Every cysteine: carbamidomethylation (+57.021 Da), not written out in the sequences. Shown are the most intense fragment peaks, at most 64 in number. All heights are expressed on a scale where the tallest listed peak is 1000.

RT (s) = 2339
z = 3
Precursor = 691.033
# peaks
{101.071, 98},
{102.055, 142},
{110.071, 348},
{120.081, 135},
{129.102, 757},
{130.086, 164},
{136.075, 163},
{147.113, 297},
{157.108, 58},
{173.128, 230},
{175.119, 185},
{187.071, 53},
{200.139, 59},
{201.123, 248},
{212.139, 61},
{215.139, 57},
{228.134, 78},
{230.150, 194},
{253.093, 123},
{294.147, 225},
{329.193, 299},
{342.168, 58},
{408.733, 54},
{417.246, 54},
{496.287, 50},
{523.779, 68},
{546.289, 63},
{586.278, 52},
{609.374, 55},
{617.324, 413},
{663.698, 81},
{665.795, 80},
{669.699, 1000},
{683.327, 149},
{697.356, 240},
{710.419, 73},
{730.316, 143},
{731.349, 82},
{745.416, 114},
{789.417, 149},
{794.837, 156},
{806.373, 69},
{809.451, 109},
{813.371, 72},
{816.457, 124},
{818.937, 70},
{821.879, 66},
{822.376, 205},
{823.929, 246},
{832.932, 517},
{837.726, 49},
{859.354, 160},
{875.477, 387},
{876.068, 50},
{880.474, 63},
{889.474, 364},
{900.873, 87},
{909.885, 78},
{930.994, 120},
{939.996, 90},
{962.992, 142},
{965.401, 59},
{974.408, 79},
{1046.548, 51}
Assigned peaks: 147.113: y1 | 294.147: y2 | 496.287: b4 | 609.374: b5 | 710.419: b6 | 697.356: b12++ | 789.417: b14++ | 832.932: b15++ | 889.474: b16++ | 962.992: b17++ | 129.102: y1-H2O | 130.086: y1-NH3 | 230.150: y2-CH4SO | 175.119: b3-H2O++ | 823.929: b15-H2O++ | 880.474: b16-H2O++ | 669.699: prec-CH4SO+++ | 102.055: imm(E)
Sequences that fit: {"RLPELTPAERDDLASIM[+15.9949]K": "90%"}
Calculated monoisotopic mass: 2070.0779 Da; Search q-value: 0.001; Protein: Galactose-1-phosphate uridylyltransferase (GALT, P07902); Residues: 263-280; Organism: Homo sapiens; Measured neutral mass: 2070.077 Da; Residues whose order the peaks leave open: R1-E4, P7-D12, L13-A14

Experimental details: Sample from Homo sapiens. The sample: material: right atrium biopsy; clinical group: mitral valve regurgitation; fraction: 8. The digesting enzyme was trypsin. The measurements used Q Exactive as the mass spectrometer and HCD for fragmentation.